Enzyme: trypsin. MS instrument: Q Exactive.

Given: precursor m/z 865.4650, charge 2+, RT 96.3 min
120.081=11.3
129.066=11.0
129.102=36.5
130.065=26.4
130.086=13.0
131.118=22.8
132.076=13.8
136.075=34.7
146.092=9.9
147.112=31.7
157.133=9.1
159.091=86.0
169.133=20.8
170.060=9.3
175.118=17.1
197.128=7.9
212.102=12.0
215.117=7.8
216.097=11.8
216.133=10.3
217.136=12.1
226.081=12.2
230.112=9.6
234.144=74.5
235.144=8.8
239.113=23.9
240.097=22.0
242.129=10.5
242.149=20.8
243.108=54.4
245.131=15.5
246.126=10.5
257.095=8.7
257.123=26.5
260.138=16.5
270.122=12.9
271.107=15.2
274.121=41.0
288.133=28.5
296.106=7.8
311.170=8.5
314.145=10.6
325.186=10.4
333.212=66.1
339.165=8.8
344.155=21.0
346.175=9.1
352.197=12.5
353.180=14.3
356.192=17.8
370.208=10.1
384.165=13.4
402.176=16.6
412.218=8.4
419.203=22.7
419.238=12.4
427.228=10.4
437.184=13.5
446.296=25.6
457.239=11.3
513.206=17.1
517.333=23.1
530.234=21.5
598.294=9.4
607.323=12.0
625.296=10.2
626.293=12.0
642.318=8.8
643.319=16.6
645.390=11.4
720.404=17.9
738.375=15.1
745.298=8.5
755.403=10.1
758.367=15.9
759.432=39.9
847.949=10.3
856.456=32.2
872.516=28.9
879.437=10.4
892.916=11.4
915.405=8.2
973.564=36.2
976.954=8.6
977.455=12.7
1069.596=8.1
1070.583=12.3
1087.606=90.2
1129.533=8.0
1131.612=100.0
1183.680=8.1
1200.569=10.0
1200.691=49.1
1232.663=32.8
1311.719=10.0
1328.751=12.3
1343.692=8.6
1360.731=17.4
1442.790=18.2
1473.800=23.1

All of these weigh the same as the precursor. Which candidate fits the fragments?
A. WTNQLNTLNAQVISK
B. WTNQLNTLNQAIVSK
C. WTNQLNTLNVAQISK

Which one? B, WTNQLNTLNQAIVSK.

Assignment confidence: almost certain, 99%
Fragment annotation:
* 147.112 = y1+
* 234.144 = y2+
* 333.212 = y3+
* 446.296 = y4+
* 517.333 = y5+
* 645.390 = y6+
* 759.432 = y7+
* 872.516 = y8+
* 973.564 = y9+
* 1087.606 = y10+
* 1200.691 = y11+
* 1328.751 = y12+
* 1442.790 = y13+
* 288.133 = b2+
* 402.176 = b3+
* 530.234 = b4+
* 643.319 = b5+
* 129.102 = y1-H2O+
* 130.086 = y1-NH3+
* 216.133 = y2-H2O+
* 1069.596 = y10-H2O+
* 1070.583 = y10-NH3+
* 1311.719 = y12-NH3+
* 270.122 = b2-H2O+
* 384.165 = b3-H2O+
* 513.206 = b4-NH3+
* 626.293 = b5-NH3+
* 260.138 = a2+
* 856.456 = prec-H2O++
* 216.097 = int(TN)
* 242.149 = int(QL)
* 243.108 = int(NQ)
* 314.145 = int(NQA)
* 344.155 = int(TNQ)
* 356.192 = int(NQL)
* 427.228 = int(LNQA)
* 457.239 = int(TNQL)
* 159.091 = imm W